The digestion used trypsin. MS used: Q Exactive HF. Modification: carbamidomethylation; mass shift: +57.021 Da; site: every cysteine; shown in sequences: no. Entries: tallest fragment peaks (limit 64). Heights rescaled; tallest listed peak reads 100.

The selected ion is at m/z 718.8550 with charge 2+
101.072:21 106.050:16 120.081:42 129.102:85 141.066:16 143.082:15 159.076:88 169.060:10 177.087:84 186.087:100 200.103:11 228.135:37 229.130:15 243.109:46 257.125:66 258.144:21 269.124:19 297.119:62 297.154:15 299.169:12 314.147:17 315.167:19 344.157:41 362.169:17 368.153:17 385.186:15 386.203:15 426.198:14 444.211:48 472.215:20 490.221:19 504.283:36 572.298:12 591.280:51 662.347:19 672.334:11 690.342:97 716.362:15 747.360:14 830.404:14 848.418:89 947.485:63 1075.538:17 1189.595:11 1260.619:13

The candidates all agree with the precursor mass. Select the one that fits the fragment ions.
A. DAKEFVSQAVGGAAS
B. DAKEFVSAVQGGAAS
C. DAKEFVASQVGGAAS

B, i.e. DAKEFVSAVQGGAAS.

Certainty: almost certain
Explained peaks: {"101.072": "immonium Q", "106.050": "y1", "120.081": "immonium F", "143.082": "AA internal", "159.076": "a2", "169.060": "b2-H2O", "177.087": "y2", "186.087": "QG internal", "200.103": "GAA internal", "228.135": "VQ internal", "243.109": "QGG internal", "257.125": "GGAA internal", "258.144": "KE internal", "297.154": "b3-H2O", "299.169": "AVQ internal", "314.147": "QGGA internal", "315.167": "b3", "344.157": "y5-H2O", "362.169": "y5", "386.203": "SAVQ internal", "426.198": "b4-H2O", "444.211": "b4", "472.215": "y6-H2O", "490.221": "y6", "504.283": "KEFV internal", "591.280": "b5", "662.347": "a6", "672.334": "b6-H2O", "690.342": "b6", "747.360": "y9", "830.404": "b8-H2O", "848.418": "b8", "947.485": "b9", "1075.538": "b10", "1189.595": "b12", "1260.619": "b13"}